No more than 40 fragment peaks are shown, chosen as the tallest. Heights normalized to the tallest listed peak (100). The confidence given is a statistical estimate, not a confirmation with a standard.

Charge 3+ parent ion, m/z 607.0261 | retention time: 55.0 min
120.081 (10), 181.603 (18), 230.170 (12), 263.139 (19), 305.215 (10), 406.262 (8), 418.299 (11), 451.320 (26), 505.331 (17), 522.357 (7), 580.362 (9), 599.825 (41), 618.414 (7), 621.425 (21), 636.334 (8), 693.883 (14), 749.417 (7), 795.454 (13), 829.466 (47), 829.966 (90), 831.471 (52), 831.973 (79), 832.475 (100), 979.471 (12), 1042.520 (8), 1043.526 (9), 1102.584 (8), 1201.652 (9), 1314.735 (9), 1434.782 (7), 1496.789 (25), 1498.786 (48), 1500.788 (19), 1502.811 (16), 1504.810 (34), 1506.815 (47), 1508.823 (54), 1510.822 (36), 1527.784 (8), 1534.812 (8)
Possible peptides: {"(tmtpro)-TVIVNMVDVAK(tmtpro) and a sodium ion in place of a proton (+21.982 Da), position not fixed by the fragments": "toss-up"}
Measured neutral mass: 1818.056 Da
Fragment annotation:
120.081 10 unassigned
181.603 18 unassigned
230.170 12 unassigned
263.139 19 unassigned
305.215 10 tag ion
406.262 8 b1
418.299 11 unassigned
451.320 26 y1
505.331 17 b2
522.357 7 y2
580.362 9 unassigned
599.825 41 unassigned
618.414 7 b3
621.425 21 y3
636.334 8 unassigned
693.883 14 unassigned
749.417 7 unassigned
795.454 13 unassigned
829.466 47 unassigned
829.966 90 unassigned
831.471 52 unassigned
831.973 79 unassigned
832.475 100 unassigned
979.471 12 unassigned
1042.520 8 unassigned
1043.526 9 unassigned
1102.584 8 y7
1201.652 9 y8
1314.735 9 y9
1434.782 7 unassigned
1496.789 25 unassigned
1498.786 48 unassigned
1500.788 19 unassigned
1502.811 16 unassigned
1504.810 34 unassigned
1506.815 47 unassigned
1508.823 54 unassigned
1510.822 36 unassigned
1527.784 8 unassigned
1534.812 8 unassigned

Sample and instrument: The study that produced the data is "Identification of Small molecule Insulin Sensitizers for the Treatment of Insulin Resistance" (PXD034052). Species of origin: Mus musculus. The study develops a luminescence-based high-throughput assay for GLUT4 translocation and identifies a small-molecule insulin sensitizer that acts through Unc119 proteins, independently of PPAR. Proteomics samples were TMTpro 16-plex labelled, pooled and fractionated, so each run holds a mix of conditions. Recorded for this sample: multiplex: pooled TMTpro-16plex channels of mixed experimental conditions. Peptides were generated by digestion with trypsin. Mass spectrometer Orbitrap Eclipse, fragmentation HCD.